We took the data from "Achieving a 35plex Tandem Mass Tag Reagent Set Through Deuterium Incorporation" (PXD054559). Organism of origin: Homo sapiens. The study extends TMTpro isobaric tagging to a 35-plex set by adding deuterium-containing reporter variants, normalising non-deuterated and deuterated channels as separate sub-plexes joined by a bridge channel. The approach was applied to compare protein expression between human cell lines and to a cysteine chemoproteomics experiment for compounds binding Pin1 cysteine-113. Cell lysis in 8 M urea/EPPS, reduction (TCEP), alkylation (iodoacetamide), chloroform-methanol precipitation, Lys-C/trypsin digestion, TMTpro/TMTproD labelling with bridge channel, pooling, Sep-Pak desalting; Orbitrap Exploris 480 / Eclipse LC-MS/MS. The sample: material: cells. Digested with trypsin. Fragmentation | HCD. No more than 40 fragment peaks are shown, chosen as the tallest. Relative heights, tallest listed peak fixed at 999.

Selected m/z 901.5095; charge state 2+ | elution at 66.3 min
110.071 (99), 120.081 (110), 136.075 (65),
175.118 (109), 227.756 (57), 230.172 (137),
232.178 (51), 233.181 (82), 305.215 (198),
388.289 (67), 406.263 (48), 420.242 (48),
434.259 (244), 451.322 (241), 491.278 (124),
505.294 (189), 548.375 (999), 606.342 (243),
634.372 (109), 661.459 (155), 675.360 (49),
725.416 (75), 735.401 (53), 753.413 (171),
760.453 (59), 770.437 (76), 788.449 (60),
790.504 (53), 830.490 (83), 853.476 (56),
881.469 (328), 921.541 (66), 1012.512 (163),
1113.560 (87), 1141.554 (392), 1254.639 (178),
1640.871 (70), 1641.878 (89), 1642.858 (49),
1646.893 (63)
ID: (tmtpro)-EATFQMELPK(tmtpro) (fairly high, 90%)
Formula: C69[13C]14H134N14[15N]4O23S
Calculated mass: 1800.9941 Da
Precursor mass error: +5.7 ppm
Matched intensity: 72%
Backbone bonds with an ion: 9 of 9
Order not shown by the fragments: none
Marked peaks: 120.081 imm. F, 305.215 whole tag, 406.263 a1, 434.259 b1, 451.322 y1, 505.294 b2, 548.375 y2, 606.342 b3, 661.459 y3, 725.416 a4, 735.401 b4-H2O, 753.413 b4, 790.504 y4, 853.476 a5, 881.469 b5, 921.541 y5, 1012.512 b6, 1113.560 a7, 1141.554 b7, 1254.639 b8